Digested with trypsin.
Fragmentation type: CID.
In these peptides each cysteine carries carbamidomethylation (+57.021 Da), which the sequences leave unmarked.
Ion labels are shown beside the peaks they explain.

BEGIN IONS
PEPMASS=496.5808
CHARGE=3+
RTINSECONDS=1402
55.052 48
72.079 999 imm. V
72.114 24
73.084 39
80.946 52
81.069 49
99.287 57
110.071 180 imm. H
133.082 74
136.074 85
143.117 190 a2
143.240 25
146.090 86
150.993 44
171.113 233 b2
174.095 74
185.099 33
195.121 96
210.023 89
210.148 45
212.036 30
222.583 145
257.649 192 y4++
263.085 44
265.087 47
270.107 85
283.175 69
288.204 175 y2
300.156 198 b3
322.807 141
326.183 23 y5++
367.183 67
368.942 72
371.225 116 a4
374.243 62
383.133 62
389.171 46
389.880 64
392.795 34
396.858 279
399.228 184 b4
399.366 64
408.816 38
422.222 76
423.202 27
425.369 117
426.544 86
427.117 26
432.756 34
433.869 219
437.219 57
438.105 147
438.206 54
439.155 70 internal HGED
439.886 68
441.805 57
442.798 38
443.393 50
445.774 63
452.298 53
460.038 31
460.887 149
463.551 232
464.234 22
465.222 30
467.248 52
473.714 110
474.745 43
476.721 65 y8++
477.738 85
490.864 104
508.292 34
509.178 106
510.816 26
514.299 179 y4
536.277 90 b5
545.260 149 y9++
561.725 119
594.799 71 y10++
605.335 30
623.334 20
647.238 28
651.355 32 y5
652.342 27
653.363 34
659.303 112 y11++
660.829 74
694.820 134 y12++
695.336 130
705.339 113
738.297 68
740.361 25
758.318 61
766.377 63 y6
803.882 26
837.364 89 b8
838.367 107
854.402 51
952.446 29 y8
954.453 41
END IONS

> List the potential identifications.
VAEVHGEDHPELR
Confidence in the match: very high, 99%